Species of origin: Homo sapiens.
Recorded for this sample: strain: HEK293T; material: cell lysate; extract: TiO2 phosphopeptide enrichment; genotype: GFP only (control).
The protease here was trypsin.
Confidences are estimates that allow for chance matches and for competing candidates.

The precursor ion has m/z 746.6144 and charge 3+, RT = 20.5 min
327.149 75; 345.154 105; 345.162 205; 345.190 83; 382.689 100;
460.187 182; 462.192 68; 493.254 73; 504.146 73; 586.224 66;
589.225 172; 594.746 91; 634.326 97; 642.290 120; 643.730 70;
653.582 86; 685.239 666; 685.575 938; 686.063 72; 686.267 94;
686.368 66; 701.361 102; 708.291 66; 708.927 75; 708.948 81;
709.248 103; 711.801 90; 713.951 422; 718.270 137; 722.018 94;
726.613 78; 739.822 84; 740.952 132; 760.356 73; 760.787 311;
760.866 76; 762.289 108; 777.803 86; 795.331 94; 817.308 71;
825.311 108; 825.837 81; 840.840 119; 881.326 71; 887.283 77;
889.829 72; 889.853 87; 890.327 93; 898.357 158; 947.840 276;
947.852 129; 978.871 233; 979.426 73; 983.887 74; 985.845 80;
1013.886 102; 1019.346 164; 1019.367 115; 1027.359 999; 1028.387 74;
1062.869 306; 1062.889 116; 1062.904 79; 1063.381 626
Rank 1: IAC[+57.0215]DEEFSDS[+79.9663]EDEGEGGRR (98%)
Formula: C84H129N26O42PS | Theoretical neutral mass: 2236.8216 Da | Precursor mass error: -0.1 ppm | Intensity explained: 56% | Cleavages seen: 9 of 18 | Protein match: Histone deacetylase 2 (HDAC2, Q92769) | Protein positions: 415-433 | Precursor neutral mass: 2236.821 Da | Order not fixed by the main ion series: F7-S8, S10-D12, E13-R19
Fragment matches: 760.356 y7 | 586.224 y10++ +S[+79.9663]ED | 643.730 y11++ +D | 760.787 y13++ +FS | 825.311 y14++ +E | 889.829 y15++ +E | 1027.359 y17++ +C[+57.0215]D | 685.239 y17+++ | 1062.869 y18++ +A | 345.162 b3 +IAC[+57.0215] | 460.187 b4 +D | 589.225 b5 +E | 718.270 b6 +E | 594.746 y11-H3PO4++ | 711.801 y13-H3PO4++ | 840.840 y15-H3PO4++ | 881.326 y15-NH3++ | 898.357 y16-H3PO4++ | 1013.886 y18-H3PO4++ | 327.149 b3-H2O | 713.951 precursor-H3PO4+++ | 740.952 precursor-NH3+++ | 685.575 y17+++ iso1 | 890.327 y15++ iso1